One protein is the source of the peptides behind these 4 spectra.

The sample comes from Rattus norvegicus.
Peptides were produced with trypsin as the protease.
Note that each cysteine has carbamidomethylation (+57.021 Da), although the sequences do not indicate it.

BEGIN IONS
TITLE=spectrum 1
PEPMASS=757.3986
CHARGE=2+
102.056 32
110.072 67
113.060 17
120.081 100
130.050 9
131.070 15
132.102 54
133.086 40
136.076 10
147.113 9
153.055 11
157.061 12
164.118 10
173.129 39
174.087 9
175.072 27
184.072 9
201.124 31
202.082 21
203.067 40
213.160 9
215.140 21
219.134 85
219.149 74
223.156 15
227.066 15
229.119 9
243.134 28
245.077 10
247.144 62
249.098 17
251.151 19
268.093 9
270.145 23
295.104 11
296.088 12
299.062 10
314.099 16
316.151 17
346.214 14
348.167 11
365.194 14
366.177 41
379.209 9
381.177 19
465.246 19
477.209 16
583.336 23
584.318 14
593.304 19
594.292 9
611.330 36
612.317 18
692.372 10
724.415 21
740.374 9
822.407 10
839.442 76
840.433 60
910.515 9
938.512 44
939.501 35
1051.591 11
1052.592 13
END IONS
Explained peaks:
y(1): 132.10
y(2): 219.13
b(2): 247.14
b(3): 346.21
b(5): 612.32
b(7): 840.43
b(8): 939.50
b(9): 1052.59
y(2)-H2O: 201.12
y(3)-NH3: 316.15
b(7)-H2O: 822.41
a(2): 219.15
a(5): 584.32
NS-CO internal: 174.09
NS-H2O internal: 184.07
NS internal: 202.08
VL internal: 213.16
LE-CO internal: 215.14
HI-CO internal: 223.16
VE internal: 229.12
LE internal: 243.13
HI internal: 251.15
VEH-H2O internal: 348.17
VEH internal: 366.18
HIDV internal: 465.25
immonium E: 102.06
immonium H: 110.07
immonium F: 120.08
Peptide: VFVEHIDVLENSL, 0.99

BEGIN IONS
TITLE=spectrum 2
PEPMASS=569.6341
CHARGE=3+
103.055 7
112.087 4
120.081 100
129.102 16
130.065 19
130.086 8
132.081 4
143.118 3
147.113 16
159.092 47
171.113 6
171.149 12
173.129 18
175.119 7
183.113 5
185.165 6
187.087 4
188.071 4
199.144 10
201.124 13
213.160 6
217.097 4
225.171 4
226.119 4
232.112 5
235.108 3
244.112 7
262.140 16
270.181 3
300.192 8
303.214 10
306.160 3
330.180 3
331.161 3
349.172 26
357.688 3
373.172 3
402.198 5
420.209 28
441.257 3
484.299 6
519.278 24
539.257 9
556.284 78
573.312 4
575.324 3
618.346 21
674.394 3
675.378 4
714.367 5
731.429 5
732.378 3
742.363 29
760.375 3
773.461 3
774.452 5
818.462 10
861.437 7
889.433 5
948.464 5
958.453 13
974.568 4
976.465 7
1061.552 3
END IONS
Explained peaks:
y(1): 147.11
y(2): 262.14
y(3): 349.17
y(4): 420.21
y(5): 519.28
y(6): 618.35
y(7): 731.43
y(8): 818.46
b(9): 976.47
y(1)-H2O: 129.10
y(1)-NH3: 130.09
y(3)-H2O: 331.16
y(4)-H2O: 402.20
VA-CO internal: 143.12
VA internal: 171.11
VV-CO internal: 171.15
SI-CO internal: 173.13
SI-H2O internal: 183.11
IV-CO internal: 185.17
VV internal: 199.14
SI internal: 201.12
IV internal: 213.16
FS-H2O internal: 217.10
FS internal: 235.11
VVA internal: 270.18
SIV internal: 300.19
VASD internal: 373.17
immonium F: 120.08
Peptide: VDKLNGDFSIVVASDK, 0.90

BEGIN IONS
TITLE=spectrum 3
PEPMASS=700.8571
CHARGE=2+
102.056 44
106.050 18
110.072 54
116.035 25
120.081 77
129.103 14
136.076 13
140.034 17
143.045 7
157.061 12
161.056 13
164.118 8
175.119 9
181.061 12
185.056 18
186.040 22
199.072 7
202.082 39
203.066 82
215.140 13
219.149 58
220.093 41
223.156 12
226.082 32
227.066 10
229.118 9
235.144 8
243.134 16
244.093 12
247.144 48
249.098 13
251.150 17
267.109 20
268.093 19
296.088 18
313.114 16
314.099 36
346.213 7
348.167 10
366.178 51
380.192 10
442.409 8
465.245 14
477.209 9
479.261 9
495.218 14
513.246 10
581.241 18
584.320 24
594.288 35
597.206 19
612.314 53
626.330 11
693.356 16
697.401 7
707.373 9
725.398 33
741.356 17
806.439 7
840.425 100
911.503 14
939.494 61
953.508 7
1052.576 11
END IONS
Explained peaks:
y(1): 106.05
y(2): 220.09
b(2): 247.14
b(3): 346.21
b(5): 612.31
b(6): 725.40
b(7): 840.43
b(8): 939.49
b(9): 1052.58
y(2)-H2O: 202.08
y(2)-NH3: 203.07
a(2): 219.15
a(5): 584.32
a(6): 697.40
a(8): 911.50
LE-CO internal: 215.14
HI-CO internal: 223.16
EN-H2O internal: 226.08
VE internal: 229.12
LE internal: 243.13
EN internal: 244.09
EH-H2O internal: 249.10
HI internal: 251.15
EH internal: 267.11
VEH-H2O internal: 348.17
VEH internal: 366.18
EHI internal: 380.19
HIDV internal: 465.25
VEHI internal: 479.26
EHID internal: 495.22
FVEH internal: 513.25
immonium E: 102.06
immonium H: 110.07
immonium F: 120.08
Peptide: VFVEHIDVLENS, 0.99

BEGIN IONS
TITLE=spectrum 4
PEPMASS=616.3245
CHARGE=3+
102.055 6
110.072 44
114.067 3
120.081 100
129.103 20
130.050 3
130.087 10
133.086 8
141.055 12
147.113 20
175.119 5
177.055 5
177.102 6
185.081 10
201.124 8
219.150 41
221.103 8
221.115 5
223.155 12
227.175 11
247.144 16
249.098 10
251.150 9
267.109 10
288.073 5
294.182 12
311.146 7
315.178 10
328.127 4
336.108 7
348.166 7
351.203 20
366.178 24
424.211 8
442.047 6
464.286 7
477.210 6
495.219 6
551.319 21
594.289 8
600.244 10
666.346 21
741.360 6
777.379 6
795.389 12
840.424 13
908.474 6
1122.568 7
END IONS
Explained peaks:
y(1): 147.11
y(2): 294.18
y(3): 351.20
y(4): 464.29
y(5): 551.32
y(6): 666.35
y(7): 795.39
y(8): 908.47
y(10): 1122.57
b(2): 247.14
b(7): 840.42
y(1)-H2O: 129.10
y(1)-NH3: 130.09
y(7)-H2O: 777.38
a(2): 219.15
SL internal: 201.12
HI-CO internal: 223.16
EH-H2O internal: 249.10
HI internal: 251.15
EH internal: 267.11
VEH-H2O internal: 348.17
VEH internal: 366.18
EHID internal: 495.22
immonium E: 102.06
immonium H: 110.07
immonium F: 120.08
Peptide: VFVEHIDVLEN[Deamidated]SLGFK, 0.99

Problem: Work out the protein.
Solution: Lipocalin/cytosolic fatty-acid binding domain-containing protein (Mup4-ps5, M0R620).

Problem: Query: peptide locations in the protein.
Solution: VDKLNGDFSIVVASDK (31-46), VFVEHIDVLENS (58-69), VFVEHIDVLENSL (58-70), VFVEHIDVLENSLGFK (58-73).

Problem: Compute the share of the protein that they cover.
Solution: They cover 32 of 178 residues (18%).